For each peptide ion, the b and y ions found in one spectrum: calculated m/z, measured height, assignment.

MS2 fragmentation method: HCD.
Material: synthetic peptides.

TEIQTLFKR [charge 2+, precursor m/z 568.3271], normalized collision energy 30
175.119 = 17.0 <y1>
231.098 = 100.0 <b2>
303.214 = 6.0 <y2>
344.182 = 12.0 <b3>
396.740 = 9.0 <y6^2>
450.282 = 18.0 <y3>
453.282 = 66.0 <y7^2>
472.240 = 4.0 <b4>
517.803 = 14.0 <y8^2>
563.366 = 20.0 <y4>
573.288 = 3.0 <b5>
664.414 = 62.0 <y5>
792.473 = 77.0 <y6>
905.557 = 55.0 <y7>
1034.599 = 2.0 <y8>

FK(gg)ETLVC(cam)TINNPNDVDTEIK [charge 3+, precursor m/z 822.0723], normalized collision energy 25
147.113 = 6.0 <y1>
260.197 = 9.0 <y2>
389.239 = 3.0 <y3>
390.214 = 6.0 <b2>
416.732 = 7.0 <b6^2>
490.287 = 7.0 <y4>
496.747 = 4.0 <b7^2>
515.756 = 51.0 <y9^2>
519.256 = 5.0 <b3>
547.271 = 9.0 <b8^2>
572.778 = 9.0 <y10^2>
605.314 = 12.0 <y5>
620.304 = 6.0 <b4>
629.799 = 2.0 <y11^2>
660.834 = 6.0 <b10^2>
686.341 = 3.0 <y12^2>
704.383 = 9.0 <y6>
717.856 = 16.0 <b11^2>
733.388 = 20.0 <b5>
816.880 = 2.0 <y14^2>
819.409 = 9.0 <y7>
832.456 = 38.0 <b6>
866.415 = 2.0 <y15^2>
933.452 = 10.0 <y8>
992.487 = 12.0 <b7>
1030.505 = 100.0 <y9>
1093.535 = 19.0 <b8>
1144.548 = 22.0 <y10>
1206.619 = 10.0 <b9>
1258.591 = 40.0 <y11>
1320.662 = 3.0 <b10>
1371.675 = 5.0 <y12>
1434.705 = 7.0 <b11>

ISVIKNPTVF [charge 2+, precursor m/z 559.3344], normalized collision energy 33
166.086 = 100.0 <y1>
201.123 = 82.0 <b2>
265.155 = 37.0 <y2>
300.192 = 25.0 <b3>
366.202 = 2.0 <y3>
376.737 = 3.0 <b7^2>
409.742 = 7.0 <y7^2>
413.276 = 21.0 <b4>
427.261 = 6.0 <b8^2>
463.255 = 37.0 <y4>
541.371 = 6.0 <b5>
577.298 = 14.0 <y5>
655.414 = 46.0 <b6>
705.393 = 45.0 <y6>
752.466 = 14.0 <b7>
818.477 = 31.0 <y7>
853.514 = 26.0 <b8>
917.545 = 16.0 <y8>
952.583 = 12.0 <b9>
1004.578 = 18.0 <y9>

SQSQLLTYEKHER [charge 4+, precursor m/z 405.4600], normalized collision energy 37
175.119 = 55.1 <y1>
216.098 = 100.0 <b2>
221.114 = 7.1 <y3^2>
285.161 = 10.2 <y4^2>
303.130 = 13.3 <b3>
304.162 = 26.5 <y2>
349.683 = 10.2 <y5^2>
359.189 = 3.1 <y8^3>
431.214 = 29.6 <y6^2>
439.226 = 1.0 <b11^3>
441.220 = 74.5 <y3>
481.738 = 29.6 <y7^2>
482.240 = 16.3 <b12^3>
538.280 = 6.1 <y8^2>
544.273 = 13.3 <b5>
569.315 = 68.4 <y4>
594.822 = 1.0 <y9^2>
698.358 = 75.5 <y5>
861.421 = 21.4 <y6>
962.469 = 10.2 <y7>
1075.553 = 2.0 <y8>